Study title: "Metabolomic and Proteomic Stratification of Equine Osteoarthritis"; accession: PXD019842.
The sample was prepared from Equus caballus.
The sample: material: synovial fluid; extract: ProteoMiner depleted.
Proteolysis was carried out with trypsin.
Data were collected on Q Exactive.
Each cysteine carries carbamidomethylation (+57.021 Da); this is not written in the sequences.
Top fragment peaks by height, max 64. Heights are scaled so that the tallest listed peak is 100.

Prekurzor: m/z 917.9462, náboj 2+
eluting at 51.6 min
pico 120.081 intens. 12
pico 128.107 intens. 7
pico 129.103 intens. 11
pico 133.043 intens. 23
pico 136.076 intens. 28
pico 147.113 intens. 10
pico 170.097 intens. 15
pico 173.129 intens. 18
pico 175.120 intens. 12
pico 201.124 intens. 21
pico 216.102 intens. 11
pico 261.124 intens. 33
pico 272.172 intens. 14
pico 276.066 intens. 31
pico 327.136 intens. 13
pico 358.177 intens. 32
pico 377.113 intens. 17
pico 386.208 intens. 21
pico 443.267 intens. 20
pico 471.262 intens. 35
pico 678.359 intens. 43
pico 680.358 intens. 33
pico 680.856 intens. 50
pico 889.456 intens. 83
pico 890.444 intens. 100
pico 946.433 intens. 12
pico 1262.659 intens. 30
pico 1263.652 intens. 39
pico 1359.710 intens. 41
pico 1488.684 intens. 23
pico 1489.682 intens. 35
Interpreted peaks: [(889.456, "y8"), (680.856, "y12++ isotope"), (678.359, "y6"), (1359.710, "y12"), (1263.652, "y11 isotope"), (471.262, "internal PPYI"), (680.358, "y12++"), (358.177, "internal PPY"), (1262.659, "y11"), (136.076, "imm Y"), (133.043, "imm C(cam)"), (201.124, "b2"), (173.129, "a2"), (377.113, "internal TCD"), (272.172, "y2"), (946.433, "b8"), (175.120, "y1")]
Top candidate: VTCDPPYIPNGVYSPR - 0.90
PTMs: only the fixed ones | Calculated mass: 1833.8720 Da | Error: +3.2 ppm | Explained intensity: 61% | Bonds covered: 7 of 15 | From protein: Complement factor H (CFH, F7E3H8) | Residues: 273-288 | Precursor neutral mass: 1833.878 Da | Stretches of unproven order: V1-T2, C3-D4, P6-I8, P9-N10, G11-S14